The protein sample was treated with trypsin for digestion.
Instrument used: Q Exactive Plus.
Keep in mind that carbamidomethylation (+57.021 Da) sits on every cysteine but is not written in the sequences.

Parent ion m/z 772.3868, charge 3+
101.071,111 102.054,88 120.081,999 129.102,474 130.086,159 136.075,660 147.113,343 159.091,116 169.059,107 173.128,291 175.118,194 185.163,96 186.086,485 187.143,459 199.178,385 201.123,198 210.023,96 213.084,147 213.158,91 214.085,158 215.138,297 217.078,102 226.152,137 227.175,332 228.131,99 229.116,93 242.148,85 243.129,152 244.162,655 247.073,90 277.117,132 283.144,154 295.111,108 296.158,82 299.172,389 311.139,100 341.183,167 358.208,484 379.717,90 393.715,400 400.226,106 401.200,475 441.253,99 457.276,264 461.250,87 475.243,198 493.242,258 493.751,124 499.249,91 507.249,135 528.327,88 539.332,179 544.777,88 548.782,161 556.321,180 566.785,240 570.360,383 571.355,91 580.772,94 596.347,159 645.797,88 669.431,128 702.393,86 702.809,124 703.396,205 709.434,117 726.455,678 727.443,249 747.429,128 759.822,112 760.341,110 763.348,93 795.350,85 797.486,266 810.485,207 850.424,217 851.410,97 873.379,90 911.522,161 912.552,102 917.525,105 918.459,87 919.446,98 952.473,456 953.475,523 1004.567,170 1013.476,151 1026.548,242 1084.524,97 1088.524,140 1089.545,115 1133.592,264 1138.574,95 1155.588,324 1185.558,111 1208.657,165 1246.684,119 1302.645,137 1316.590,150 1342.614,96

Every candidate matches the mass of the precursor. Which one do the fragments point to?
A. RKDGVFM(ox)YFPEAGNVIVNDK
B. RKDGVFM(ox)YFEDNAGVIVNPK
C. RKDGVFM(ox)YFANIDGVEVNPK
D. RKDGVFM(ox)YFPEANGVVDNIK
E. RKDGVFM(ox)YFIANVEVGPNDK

The answer is B, RKDGVFM(ox)YFEDNAGVIVNPK.

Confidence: 99%
Assigned peaks: 120.081 F immonium; 726.455 y(7); 136.075 Y immonium; 244.162 y(2); 358.208 y(3); 129.102 y(1)-H2O; 570.360 y(5); 147.113 y(1); 1155.588 y(11); 797.486 y(8); 457.276 y(4); 1026.548 y(10); 850.424 b(7); 703.396 b(6); 556.321 b(5); 341.183 y(3)-NH3; 911.522 y(9); 130.086 y(1)-NH3; 1013.476 b(8); 1302.645 y(12); 507.249 b(8) 2+; 669.431 y(6); 702.809 b(11) 2+; 709.434 y(7)-NH3; 400.226 b(3); 1138.574 y(11)-NH3; 580.772 b(9) 2+; 102.054 E immonium; 528.327 a(5); 795.350 b(13) 2+